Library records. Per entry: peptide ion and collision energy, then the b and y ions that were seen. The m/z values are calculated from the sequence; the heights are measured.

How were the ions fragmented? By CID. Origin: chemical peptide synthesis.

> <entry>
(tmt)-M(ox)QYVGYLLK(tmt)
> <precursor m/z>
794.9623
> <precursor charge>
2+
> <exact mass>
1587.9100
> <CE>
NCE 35
Peak m/z  I(rel)    annotation
376.276   65        y1
377.206   22        b1
489.360   44        y2
505.264   13        b2
542.834   7         y7++
602.444   34        y3
668.328   23        b3
765.507   37        y4
767.396   45        b4
822.529   100       y5
824.417   10        b5
921.597   51        y6
987.481   23        b6
1084.660  30        y7
1100.565  24        b7
1212.719  31        y8
1213.649  44        b8
END

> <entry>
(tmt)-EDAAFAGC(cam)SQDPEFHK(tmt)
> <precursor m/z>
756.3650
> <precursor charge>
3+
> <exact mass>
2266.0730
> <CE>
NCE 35
Peak m/z  I(rel)    annotation
257.171   4         y2++
330.705   23        y3++
359.213   4         b1
376.276   46        y1
395.226   2         y4++
443.753   100       y5++
474.240   19        b2
501.266   6         y6++
513.335   40        y2
545.277   10        b3
608.812   6         y8++
616.314   27        b4
660.403   31        y3
688.827   4         y9++
717.338   10        y10++
763.382   21        b5
789.446   10        y4
826.390   6         y12++
834.419   25        b6
861.909   4         y13++
886.498   56        y5
891.441   21        b7
897.428   50        y14++
946.410   21        b15++
954.941   12        y15++
1001.525  12        y6
1051.472  12        b8
1129.584  4         y7
1138.504  6         b9
1216.616  4         y8
1266.562  6         b10
1381.589  44        b11
1607.685  2         b13
END

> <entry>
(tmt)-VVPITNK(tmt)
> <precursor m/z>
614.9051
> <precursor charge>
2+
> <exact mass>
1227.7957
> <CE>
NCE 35
Peak m/z  I(rel)    annotation
329.239   40        b1
376.276   10        y1
401.255   3         y5++
428.307   59        b2
450.789   4         y6++
490.319   5         y2
525.360   4         b3
591.366   12        y3
638.444   4         b4
704.450   2         y4
739.492   3         b5
801.503   100       y5
853.534   2         b6
900.572   25        y6
END

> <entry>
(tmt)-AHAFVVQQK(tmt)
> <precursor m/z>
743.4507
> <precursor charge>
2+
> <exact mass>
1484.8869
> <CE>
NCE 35
Peak m/z  I(rel)    annotation
301.207   23        b1
366.234   4         y4++
376.276   100       y1
415.768   4         y5++
438.266   38        b2
504.334   23        y2
509.303   35        b3
555.817   2         b8++
593.351   25        y8++
632.393   38        y3
656.372   62        b4
731.461   52        y4
755.440   25        b5
830.530   42        y5
854.509   31        b6
977.598   54        y6
982.567   19        b7
1048.635  46        y7
1110.626  33        b8
1185.694  31        y8
END

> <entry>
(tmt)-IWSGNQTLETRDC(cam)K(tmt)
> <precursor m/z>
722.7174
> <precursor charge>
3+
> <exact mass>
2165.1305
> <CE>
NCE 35
Peak m/z  I(rel)    annotation
343.254   15        b1
376.276   5         y1
454.745   44        y5++
519.266   3         y6++
529.334   8         b2
536.306   30        y2
575.808   2         y7++
616.366   7         b3
626.332   3         y8++
651.333   13        y3
673.387   4         b4
690.361   6         y9++
747.383   3         y10++
758.409   6         b11++
775.893   13        y11++
787.430   5         b5
807.434   3         y4
815.923   30        b12++
819.409   28        y12++
895.938   4         b13++
908.482   5         y5
912.449   100       y13++
915.489   6         b6
1016.536  5         b7
1037.525  1         y6
1129.620  4         b8
1150.609  1         y7
1251.656  1         y8
1258.663  13        b9
END

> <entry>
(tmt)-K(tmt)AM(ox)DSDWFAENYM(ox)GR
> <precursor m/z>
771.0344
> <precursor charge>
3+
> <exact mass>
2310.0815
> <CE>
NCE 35
Peak m/z  I(rel)    annotation
428.685   13        y7++
460.767   8         b4++
561.797   16        b6++
654.837   3         b7++
656.282   3         y5
696.288   5         y11++
728.371   100       b8++
828.411   5         b10++
856.362   5         y7
1003.430  3         y8
1189.510  5         y9
1391.568  3         y11
END

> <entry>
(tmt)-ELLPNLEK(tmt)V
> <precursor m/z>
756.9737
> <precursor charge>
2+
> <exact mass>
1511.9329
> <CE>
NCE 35
Peak m/z  I(rel)    annotation
359.213   20        b1
472.297   41        b2
475.344   16        y2
585.381   72        b3
604.387   6         y3
682.434   1         b4
698.434   29        b8++
717.471   4         y4
796.477   3         b5
831.514   3         y5
909.561   4         b6
928.567   100       y6
1038.603  10        b7
1041.651  14        y7
1154.735  11        y8
END

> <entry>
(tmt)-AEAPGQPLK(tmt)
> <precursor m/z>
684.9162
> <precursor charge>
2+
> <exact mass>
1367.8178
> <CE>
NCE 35
Peak m/z  I(rel)    annotation
301.207   13        b1
376.276   27        y1
430.250   69        b2
434.776   1         y6++
489.360   3         y2
501.287   61        b3
586.413   75        y3
598.340   3         b4
655.361   7         b5
714.471   4         y4
771.493   8         y5
783.420   48        b6
868.545   100       y6
880.473   2         b7
939.582   29        y7
993.557   12        b8
1068.625  10        y8
END

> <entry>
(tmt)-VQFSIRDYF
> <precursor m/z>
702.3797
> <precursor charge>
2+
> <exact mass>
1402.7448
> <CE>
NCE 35
Peak m/z  I(rel)    annotation
329.239   14        b1
457.297   12        b2
474.235   1         y7++
480.795   13        b6++
538.309   79        b7++
600.278   4         y4
604.366   7         b3
619.840   100       b8++
691.398   9         b4
713.362   2         y5
800.394   8         y6
804.482   9         b5
947.462   10        y7
1075.521  25        y8
1238.673  2         b8
END

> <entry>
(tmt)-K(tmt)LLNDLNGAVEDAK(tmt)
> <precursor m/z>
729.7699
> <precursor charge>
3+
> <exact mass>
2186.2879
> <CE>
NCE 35
Peak m/z  I(rel)    annotation
294.218   1         b1++
350.760   4         b2++
376.276   18        y1
395.729   1         y5++
407.302   6         b3++
447.313   42        y2
464.323   4         b4++
521.837   95        b5++
562.340   24        y3
573.322   2         y9++
578.379   22        b6++
587.428   4         b1
630.835   3         y10++
635.400   37        b7++
663.911   27        b8++
687.857   4         y11++
691.382   47        y4
699.429   100       b9++
700.512   15        b2
748.964   48        b10++
790.451   36        y5
813.596   34        b3
861.488   9         y6
870.998   57        b12++
906.517   9         b13++
918.509   15        y7
927.639   3         b4
1032.552  8         y8
1042.666  4         b5
1145.636  16        y9
1155.750  4         b6
1260.663  1         y10
1269.793  1         b7
1326.815  1         b8
1397.852  1         b9
END

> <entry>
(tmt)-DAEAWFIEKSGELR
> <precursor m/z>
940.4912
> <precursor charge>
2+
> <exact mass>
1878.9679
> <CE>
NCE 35
Peak m/z  I(rel)    annotation
288.203   24        y2
345.197   1         b1
416.234   58        b2
417.246   22        y3
545.277   3         b3
561.299   1         y5
668.356   9         y11++
689.394   1         y6
703.861   1         b10++
732.878   100       y12++
768.396   4         y13++
796.893   28        b12++
802.393   1         b5
818.437   2         y7
853.435   37        b13++
931.521   50        y8
1078.589  5         y9
1335.706  11        y11
1463.737  20        b11
1464.748  78        y12
1535.785  1         y13
1592.779  40        b12
1705.864  23        b13
END

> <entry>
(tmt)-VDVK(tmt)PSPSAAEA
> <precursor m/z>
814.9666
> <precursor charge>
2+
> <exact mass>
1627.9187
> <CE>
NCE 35
Peak m/z  I(rel)    annotation
329.239   6         b1
444.266   39        b2
542.842   8         b6++
543.334   9         b3
543.803   4         y9++
545.257   13        y6
591.368   1         b7++
593.337   1         y10++
632.289   3         y7
634.884   25        b8++
650.851   1         y11++
670.403   48        b9++
705.922   74        b10++
729.341   16        y8
770.443   100       b11++
900.592   35        b4
997.645   2         b5
1084.677  11        b6
1086.599  12        y9
1185.668  24        y10
1268.761  1         b8
1300.695  9         y11
1339.799  3         b9
END

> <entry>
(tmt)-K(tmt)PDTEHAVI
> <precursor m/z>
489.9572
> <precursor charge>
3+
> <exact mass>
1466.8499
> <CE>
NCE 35
Peak m/z  I(rel)    annotation
231.170   10        y2
400.258   25        b3++
515.303   35        b5++
583.832   55        b6++
619.351   100       b7++
668.885   15        b8++
669.357   20        y6
END